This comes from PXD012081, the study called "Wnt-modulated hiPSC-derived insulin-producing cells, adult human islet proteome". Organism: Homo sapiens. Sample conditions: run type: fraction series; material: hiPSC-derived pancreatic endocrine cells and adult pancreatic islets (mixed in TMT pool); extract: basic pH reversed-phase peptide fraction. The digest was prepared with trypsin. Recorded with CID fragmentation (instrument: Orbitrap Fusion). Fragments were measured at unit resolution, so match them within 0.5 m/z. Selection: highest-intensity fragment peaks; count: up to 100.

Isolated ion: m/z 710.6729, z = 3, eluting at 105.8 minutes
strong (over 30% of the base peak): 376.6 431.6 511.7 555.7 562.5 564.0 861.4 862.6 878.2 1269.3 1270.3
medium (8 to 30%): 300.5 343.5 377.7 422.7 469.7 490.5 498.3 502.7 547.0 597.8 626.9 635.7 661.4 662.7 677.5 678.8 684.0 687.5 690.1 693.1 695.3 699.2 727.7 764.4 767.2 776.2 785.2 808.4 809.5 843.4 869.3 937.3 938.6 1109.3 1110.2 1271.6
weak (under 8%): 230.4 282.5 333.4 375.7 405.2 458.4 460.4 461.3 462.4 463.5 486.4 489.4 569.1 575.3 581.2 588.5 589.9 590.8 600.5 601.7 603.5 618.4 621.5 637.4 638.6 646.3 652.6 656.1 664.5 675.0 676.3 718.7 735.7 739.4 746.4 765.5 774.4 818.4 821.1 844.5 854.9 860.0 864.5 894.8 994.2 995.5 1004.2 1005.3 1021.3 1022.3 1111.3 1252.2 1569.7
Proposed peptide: [TMT6plex]-LFGNM[Oxidation]EGDC[Carbamidomethyl]PSDWK[TMT6plex] (confidence 0.99)
PTMs: a TMT 6/10/11-plex tag on the N-terminus, oxidation on M5, carbamidomethylation on C9 and a TMT 6/10/11-plex tag on K14
Theoretical neutral mass: 2128.9964 Da
Error: +0.2 ppm
Backbone bonds with an ion: 10 of 13
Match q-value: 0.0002
Observed mass: 2128.997 Da
Peak labels: {"562.5": "y2", "677.5": "y3", "764.4": "y4", "861.4": "y5", "431.6": "y5 2+", "511.7": "y6 2+", "821.1": "y12 2+", "490.5": "b2", "661.4": "b4", "808.4": "b5", "937.3": "b6", "1109.3": "b8", "555.7": "b8 2+", "1269.3": "b9", "635.7": "b9 2+", "684.0": "b10 2+", "727.7": "b11 2+", "785.2": "b12 2+", "878.2": "b13 2+", "746.4": "y4-H2O", "843.4": "y5-H2O", "765.5": "y4 M+1", "809.5": "b5 M+1", "1110.2": "b8 M+1", "1270.3": "b9 M+1"}